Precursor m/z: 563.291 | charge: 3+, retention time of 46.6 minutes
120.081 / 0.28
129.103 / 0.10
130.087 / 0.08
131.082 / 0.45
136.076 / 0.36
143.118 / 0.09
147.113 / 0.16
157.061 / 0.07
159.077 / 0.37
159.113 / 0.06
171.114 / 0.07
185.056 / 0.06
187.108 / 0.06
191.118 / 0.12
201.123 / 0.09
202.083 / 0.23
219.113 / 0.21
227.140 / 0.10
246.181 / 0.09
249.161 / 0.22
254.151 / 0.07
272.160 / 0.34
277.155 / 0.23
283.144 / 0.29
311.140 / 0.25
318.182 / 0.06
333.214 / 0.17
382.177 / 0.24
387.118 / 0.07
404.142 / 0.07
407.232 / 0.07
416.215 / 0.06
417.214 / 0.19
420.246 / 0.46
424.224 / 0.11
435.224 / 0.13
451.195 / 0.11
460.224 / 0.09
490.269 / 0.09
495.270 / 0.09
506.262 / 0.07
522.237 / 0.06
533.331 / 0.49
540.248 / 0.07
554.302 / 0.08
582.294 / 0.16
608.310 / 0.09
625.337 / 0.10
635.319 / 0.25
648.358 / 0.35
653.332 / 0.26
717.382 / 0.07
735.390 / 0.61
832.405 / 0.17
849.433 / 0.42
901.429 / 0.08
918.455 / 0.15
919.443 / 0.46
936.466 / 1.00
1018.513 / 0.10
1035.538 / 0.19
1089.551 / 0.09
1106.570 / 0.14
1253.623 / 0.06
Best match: SALYFAVSNSDLSSVK
Match confidence: very strong
Elemental formula: C75H118N18O26 | Theoretical neutral mass: 1686.8465 Da | Share of listed intensity explained: 92% | From protein: Ankyrin repeat and SOCS box protein 14 (ASB14, A6NK59) | Protein's organism: Homo sapiens | Neutral mass: 1686.851 Da | Order not fixed by the main ion series: S1-A2
What each peak is: 120.081 (imm(F)) | 129.103 (y1-H2O) | 130.087 (y1-NH3) | 131.082 (a2) | 136.076 (imm(Y)) | 143.118 (internal AV-CO) | 147.113 (y1) | 159.077 (b2) | 159.113 (internal VS-CO) | 171.114 (internal AV) | 187.108 (internal VS) | 191.118 (internal FA-CO) | 201.123 (internal LS) | 202.083 (internal SN) | 219.113 (internal FA) | 246.181 (y2) | 249.161 (internal LY-CO) | 254.151 (b3-H2O) | 272.160 (b3) | 277.155 (internal LY) | 283.144 (internal YF-CO) | 311.140 (internal YF) | 318.182 (internal FAV) | 333.214 (y3) | 382.177 (internal YFA) | 404.142 (internal SNSD) | 407.232 (a4) | 416.215 (y8-H2O++) | 417.214 (b4-H2O) | 420.246 (y4) | 424.224 (internal LYF) | 435.224 (b4) | 460.224 (y9-NH3++) | 533.331 (y5) | 554.302 (a5) | 582.294 (b5) | 625.337 (a6) | 635.319 (b6-H2O) | 648.358 (y6) | 653.332 (b6) | 717.382 (y7-H2O) | 735.390 (y7) | 832.405 (y8-NH3) | 849.433 (y8) | 918.455 (y9-H2O) | 919.443 (y9-NH3) | 936.466 (y9) | 1018.513 (y10-NH3) | 1035.538 (y10) | 1089.551 (y11-NH3) | 1106.570 (y11)

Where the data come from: This sample is of Homo sapiens origin. The sample was digested using trypsin. The spectra were recorded with HCD fragmentation.